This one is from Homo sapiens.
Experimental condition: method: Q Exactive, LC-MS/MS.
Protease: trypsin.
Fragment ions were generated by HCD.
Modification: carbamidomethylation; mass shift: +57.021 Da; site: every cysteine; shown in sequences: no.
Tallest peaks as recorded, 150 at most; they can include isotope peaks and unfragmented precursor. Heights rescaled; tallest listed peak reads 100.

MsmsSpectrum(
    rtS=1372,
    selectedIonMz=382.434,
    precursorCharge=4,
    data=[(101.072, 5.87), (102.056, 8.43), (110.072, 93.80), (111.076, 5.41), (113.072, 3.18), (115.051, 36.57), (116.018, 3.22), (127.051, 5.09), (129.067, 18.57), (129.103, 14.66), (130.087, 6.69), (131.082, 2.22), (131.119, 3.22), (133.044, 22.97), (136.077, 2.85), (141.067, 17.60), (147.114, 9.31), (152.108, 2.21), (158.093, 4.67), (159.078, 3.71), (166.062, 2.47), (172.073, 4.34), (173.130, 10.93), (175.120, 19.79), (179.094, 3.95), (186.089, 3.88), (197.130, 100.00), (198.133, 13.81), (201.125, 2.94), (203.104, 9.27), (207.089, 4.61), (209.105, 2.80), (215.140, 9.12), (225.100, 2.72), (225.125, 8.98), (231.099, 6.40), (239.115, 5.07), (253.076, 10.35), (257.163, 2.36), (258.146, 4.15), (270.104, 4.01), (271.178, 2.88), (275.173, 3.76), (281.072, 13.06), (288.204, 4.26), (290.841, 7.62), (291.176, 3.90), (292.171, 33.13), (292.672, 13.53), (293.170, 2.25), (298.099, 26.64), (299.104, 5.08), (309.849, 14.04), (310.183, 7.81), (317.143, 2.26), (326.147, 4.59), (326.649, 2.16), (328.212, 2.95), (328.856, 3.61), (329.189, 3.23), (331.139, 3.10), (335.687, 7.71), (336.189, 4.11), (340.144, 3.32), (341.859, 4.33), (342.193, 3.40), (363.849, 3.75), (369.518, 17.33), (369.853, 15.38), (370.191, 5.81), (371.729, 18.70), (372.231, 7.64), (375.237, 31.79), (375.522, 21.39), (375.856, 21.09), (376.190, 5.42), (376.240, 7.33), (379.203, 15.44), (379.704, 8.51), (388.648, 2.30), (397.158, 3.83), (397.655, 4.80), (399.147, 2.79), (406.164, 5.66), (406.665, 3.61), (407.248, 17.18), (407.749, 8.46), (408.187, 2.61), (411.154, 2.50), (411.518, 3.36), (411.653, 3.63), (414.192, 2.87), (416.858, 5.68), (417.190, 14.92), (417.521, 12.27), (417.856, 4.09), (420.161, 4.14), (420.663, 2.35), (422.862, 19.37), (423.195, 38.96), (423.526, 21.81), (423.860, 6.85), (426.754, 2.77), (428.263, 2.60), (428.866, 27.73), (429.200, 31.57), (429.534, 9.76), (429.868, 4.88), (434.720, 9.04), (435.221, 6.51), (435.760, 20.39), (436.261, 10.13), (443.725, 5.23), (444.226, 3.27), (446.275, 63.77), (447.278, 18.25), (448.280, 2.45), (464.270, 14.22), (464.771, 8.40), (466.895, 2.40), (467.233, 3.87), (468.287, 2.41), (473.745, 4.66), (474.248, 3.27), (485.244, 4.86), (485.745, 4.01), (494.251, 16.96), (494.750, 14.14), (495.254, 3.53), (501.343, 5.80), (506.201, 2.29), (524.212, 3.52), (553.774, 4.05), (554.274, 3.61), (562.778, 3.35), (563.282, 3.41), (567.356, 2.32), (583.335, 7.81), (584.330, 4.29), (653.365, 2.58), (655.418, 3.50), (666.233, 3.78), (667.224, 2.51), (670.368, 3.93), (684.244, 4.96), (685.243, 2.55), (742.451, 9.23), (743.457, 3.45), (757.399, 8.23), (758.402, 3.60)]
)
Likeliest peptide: ELCHTQ[Deamidated]SSHASLR
Match probability: 99%
Other candidates: none close
Intensity explained: 42%
From protein: Ribosome-binding protein 1 (RRBP1, Q9P2E9)
What each peak is: 102.056 = a1; 110.072 = Imm-H; 111.076 = Imm-H M+1; 133.044 = Imm-C(cam); 158.093 = y1-NH3; 175.120 = y1; 215.140 = a2; 225.125 = b2-H2O; 271.178 = y2-NH3; 288.204 = y2; 292.171 = y5 2+; 292.672 = y5 2+ M+1; 335.687 = y6 2+; 336.189 = y6 2+ M+1; 375.237 = y3; 375.522 = y10 3+; 375.856 = y10 3+ M+1; 376.190 = y10 3+ M+2; 379.203 = y7 2+; 379.704 = y7 2+ M+1; 399.147 = internal-CHT; 428.263 = y4-H2O; 428.866 = y11 3+; 429.200 = y11 3+ M+1; 429.534 = y11 3+ M+2; 429.868 = y11 3+ M+3; 434.720 = y8-H2O 2+; 435.221 = y8-H2O 2+ M+1; 443.725 = y8 2+; 444.226 = y8 2+ M+1; 446.275 = y4; 447.278 = y4 M+1; 448.280 = y4 M+2; 485.244 = y9-H2O 2+; 485.745 = y9-H2O 2+ M+1; 494.251 = y9 2+; 494.750 = y9 2+ M+1; 495.254 = y9 2+ M+2; 553.774 = y10-H2O 2+; 554.274 = y10-H2O 2+ M+1; 562.778 = y10 2+; 563.282 = y10 2+ M+1; 583.335 = y5; 670.368 = y6; 757.399 = y7; 758.402 = y7 M+1